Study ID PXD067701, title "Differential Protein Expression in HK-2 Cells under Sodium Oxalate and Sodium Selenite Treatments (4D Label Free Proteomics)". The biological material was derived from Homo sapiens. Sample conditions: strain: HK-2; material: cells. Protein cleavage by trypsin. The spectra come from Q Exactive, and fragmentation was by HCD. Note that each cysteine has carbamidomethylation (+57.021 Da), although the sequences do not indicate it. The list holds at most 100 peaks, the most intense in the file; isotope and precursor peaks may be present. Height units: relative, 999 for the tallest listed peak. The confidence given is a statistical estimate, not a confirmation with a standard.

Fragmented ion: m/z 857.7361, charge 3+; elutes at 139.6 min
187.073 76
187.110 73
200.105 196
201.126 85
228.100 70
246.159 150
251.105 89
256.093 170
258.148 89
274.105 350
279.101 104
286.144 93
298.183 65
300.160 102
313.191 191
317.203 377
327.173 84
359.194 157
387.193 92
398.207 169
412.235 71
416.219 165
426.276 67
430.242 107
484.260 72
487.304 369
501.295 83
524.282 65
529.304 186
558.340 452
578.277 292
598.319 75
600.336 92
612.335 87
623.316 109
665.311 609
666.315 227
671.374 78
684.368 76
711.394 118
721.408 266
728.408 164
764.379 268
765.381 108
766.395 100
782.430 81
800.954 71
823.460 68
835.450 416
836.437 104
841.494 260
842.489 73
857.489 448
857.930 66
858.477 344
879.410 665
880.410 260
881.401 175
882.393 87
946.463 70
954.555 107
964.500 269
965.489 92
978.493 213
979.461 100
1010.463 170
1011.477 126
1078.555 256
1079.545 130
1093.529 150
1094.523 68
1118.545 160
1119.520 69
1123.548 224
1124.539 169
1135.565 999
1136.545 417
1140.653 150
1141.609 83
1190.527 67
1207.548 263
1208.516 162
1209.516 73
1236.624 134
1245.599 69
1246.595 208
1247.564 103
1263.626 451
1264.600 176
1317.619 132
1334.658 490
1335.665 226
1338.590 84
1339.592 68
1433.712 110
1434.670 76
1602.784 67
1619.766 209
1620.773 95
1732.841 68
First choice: ASDLPLSIECFMNDVDVSGTMNR (prob. 90%)
Modifications: only the fixed ones | Formula: C106H171N29O39S3 | Protein match: Heat shock 70 kDa protein 4 (HSPA4, P34932) | Organism: Homo sapiens
Ions assigned:
| m/z | ion |
|---|---|
| 256.09 | b3-H2O |
| 274.11 | b3 |
| 359.19 | a4 |
| 387.19 | b4 |
| 578.28 | y5 |
| 665.31 | y6 |
| 666.32 | y6 iso1 |
| 684.37 | b7 |
| 764.38 | y7 |
| 765.38 | y7 iso1 |
| 879.41 | y8 |
| 880.41 | y8 iso1 |
| 1190.53 | y11-NH3 |
| 1207.55 | y11 |
| 1338.59 | y12 |
| 1339.59 | y12 iso1 |